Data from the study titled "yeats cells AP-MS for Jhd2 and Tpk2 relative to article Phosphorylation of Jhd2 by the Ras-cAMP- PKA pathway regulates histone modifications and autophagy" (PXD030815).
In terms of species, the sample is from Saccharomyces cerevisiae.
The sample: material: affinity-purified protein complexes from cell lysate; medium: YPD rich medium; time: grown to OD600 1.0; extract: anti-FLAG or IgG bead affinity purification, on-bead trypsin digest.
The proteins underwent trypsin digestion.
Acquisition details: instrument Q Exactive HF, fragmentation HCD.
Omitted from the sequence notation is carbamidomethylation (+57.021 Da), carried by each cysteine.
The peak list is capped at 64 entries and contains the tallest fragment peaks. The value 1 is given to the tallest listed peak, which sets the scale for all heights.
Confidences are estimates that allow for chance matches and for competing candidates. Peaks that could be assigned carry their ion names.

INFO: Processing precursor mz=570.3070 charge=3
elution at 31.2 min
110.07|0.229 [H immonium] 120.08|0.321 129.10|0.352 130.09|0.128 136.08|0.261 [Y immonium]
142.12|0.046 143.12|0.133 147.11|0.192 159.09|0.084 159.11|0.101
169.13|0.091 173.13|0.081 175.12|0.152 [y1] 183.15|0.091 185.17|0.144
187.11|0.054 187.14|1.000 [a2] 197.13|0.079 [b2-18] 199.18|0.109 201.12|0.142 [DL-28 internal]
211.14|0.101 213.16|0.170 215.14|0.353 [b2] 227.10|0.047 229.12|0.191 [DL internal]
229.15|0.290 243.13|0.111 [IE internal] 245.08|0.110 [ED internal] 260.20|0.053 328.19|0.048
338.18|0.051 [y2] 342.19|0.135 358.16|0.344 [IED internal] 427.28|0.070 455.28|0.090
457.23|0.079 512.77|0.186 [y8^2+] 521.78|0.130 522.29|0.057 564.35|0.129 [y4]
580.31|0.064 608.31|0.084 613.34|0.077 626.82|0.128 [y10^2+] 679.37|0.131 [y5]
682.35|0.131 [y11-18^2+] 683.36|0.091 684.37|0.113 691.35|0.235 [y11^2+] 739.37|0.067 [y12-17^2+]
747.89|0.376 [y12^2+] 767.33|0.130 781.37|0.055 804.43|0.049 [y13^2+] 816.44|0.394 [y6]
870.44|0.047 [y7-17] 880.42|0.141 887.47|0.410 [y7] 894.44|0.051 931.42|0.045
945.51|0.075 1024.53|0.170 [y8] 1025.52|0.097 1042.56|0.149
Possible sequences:
1) TLIEDLHAHDLIYR 99%
PTMs: none | Mass error: +2.8 ppm | Matched intensity: 56% | Bond coverage: 11 of 13